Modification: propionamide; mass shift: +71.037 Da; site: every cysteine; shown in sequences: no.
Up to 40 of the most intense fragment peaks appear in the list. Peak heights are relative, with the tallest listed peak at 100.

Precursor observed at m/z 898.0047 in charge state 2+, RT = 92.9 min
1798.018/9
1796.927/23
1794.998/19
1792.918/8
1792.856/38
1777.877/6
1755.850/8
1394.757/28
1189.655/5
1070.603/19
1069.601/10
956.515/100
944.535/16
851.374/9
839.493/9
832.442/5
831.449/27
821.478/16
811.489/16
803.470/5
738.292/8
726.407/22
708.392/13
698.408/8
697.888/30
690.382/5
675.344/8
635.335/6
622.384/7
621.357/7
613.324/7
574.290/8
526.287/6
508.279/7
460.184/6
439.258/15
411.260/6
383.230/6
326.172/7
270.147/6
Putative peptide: LSSLPDLIPALTAAEQR (prob. 0.90)
Modifications: none
Explained intensity: 59%
Protein match: Serine/threonine-protein phosphatase 4 regulatory subunit 4 (PPP4R4, Q6NUP7)
Observed mass: 1793.995 Da
Order not shown by the fragments: L1-L4, P5-D6, P9-L11, A13-R17
Fragment matches:
b3-H2O 270.147
internal LPD 326.172
b4-H2O 383.230
internal LPDL 439.258
y5 574.290
b6 613.324
y6 675.344
y13++ 697.888
a7 698.408
b7-H2O 708.392
b7 726.407
a8 811.489
b8-H2O 821.478
y16-H2O++ 832.442
b8 839.493
y9 956.515
y10 1069.601
y13 1394.757
prec 1794.998

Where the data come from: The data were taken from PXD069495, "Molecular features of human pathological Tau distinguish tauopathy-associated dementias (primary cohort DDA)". This one is from Homo sapiens. The sample: material: cerebral cortex; clinical group: chronic traumatic encephalopathy; extract: sarkosyl-insoluble fraction. The proteins had been digested by trypsin. The mass spectrometer used for acquisition was timsTOF Pro.